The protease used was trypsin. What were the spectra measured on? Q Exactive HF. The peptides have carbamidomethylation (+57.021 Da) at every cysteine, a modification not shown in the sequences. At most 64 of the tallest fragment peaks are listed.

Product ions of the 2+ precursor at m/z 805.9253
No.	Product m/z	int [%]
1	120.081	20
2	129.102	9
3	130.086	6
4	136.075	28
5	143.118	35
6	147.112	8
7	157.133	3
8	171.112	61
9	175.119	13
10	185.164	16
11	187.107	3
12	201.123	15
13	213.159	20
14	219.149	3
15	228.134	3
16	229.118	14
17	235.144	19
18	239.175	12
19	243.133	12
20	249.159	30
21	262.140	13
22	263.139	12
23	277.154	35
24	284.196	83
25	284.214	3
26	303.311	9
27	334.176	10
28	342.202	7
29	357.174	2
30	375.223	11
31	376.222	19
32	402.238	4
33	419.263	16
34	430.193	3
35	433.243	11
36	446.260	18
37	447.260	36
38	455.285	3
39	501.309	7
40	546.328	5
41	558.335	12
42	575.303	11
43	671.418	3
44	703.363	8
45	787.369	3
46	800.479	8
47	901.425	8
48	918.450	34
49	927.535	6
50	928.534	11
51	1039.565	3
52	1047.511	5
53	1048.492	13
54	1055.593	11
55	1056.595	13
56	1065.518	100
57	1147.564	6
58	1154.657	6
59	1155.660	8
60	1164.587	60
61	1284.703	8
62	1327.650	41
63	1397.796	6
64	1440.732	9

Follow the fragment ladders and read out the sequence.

The precursor's neutral mass is 1609.836 Da, given m/z 805.9253 and charge 2+.

Series: y; read from: C-terminus; start: water plus a proton (19.018):
y1 147.112: +128.094 = K
y2 262.140: +115.028 = D
y3 375.223: +113.083 = L/I
y4 446.260: +71.037 = A
y5 575.303: +129.043 = E
y6 703.363: +128.060 = Q
y8 918.450: +215.087 = maybe N + T, or Q + S; order not shown
y9 1065.518: +147.068 = F
y10 1164.587: +99.069 = V
y11 1327.650: +163.063 = Y
y12 1440.732: +113.082 = L/I
Beyond the last y ion, up to the whole peptide (MH+): 170.11 = maybe A + V, or G + L/I; order not shown

b-ion ladder, read starting at the N-terminus, from a single proton (1.007):
b2 171.112: +170.105 = maybe A + V, or G + L/I; order not shown
b3 284.196: +113.084 = L/I
b4 447.260: +163.064 = Y
b5 546.328: +99.068 = V

These steps get as far as [170.105 Da]LYVF[215.087 Da]QEALDK, leaving the gaps open. Leu and Ile weigh the same, so both are written L.

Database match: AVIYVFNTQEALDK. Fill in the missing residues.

170.105: AV, 170.106 by calculation
215.087: NT, 215.091 by calculation
The peptide's calculated mass is 1609.835 Da.

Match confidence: confident, 99%
Interpreted peaks: {"1065.518": "y9", "284.196": "b3", "171.112": "b2", "1164.587": "y10", "1327.650": "y11", "447.260": "b4", "143.118": "a2", "277.154": "int. IY", "918.450": "y8", "249.159": "int. IY-CO", "136.075": "imm Y", "120.081": "imm F", "235.144": "int. YV-CO", "376.222": "int. VIY", "446.260": "y4", "419.263": "a4", "201.123": "int. LD-CO", "229.118": "int. LD", "1048.492": "y9-NH3", "262.140": "y2", "263.139": "int. YV", "375.223": "y3", "575.303": "y5", "129.102": "y1-H2O", "1440.732": "y12", "901.425": "y8-NH3", "703.363": "y6", "147.112": "y1", "130.086": "y1-NH3", "1047.511": "y9-H2O", "546.328": "b5", "430.193": "int. TQEA"}
Apparently also in the isolation window: LVLEVQQQLGGGIVR, charge 2, m/z 804.98; its peaks: y1 175.119, b2 213.159, b4 455.285, y6 558.335, y7 671.418, y9 927.535, y10 1055.593, y11 1154.657